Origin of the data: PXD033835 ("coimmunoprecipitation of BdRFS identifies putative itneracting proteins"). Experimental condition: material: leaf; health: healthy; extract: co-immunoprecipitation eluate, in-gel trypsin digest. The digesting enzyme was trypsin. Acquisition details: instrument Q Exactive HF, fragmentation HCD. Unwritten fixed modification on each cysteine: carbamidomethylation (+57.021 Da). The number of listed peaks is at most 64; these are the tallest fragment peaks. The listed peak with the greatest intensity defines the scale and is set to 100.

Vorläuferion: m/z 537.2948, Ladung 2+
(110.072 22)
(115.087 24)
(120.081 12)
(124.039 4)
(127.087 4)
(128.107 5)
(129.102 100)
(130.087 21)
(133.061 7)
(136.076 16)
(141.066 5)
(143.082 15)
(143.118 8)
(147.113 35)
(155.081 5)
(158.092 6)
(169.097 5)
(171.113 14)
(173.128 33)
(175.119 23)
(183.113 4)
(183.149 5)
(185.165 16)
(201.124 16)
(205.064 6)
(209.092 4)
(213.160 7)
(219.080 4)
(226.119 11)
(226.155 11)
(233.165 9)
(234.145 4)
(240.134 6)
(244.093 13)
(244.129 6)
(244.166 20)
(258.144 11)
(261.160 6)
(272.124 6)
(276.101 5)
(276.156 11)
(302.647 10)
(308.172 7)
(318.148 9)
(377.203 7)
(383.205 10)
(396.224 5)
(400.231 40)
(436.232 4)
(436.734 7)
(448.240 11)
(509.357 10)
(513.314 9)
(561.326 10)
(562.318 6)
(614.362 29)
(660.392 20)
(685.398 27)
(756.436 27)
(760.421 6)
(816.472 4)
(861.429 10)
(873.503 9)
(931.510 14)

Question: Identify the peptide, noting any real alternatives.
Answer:
  LGM(+15.99)AATIPGAR	confident

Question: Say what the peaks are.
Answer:
mz,ion
143.118,a2+
158.092,y1-NH3+
171.113,b2+
175.119,y1+
226.119,internal PGA
244.129,internal AAT
276.101,internal GM(+15.99)A
318.148,b3+
383.205,y4-NH3+
396.224,b5-CH4SO+
400.231,y4+
513.314,y5+
614.362,y6+
685.398,y7+
756.436,y8+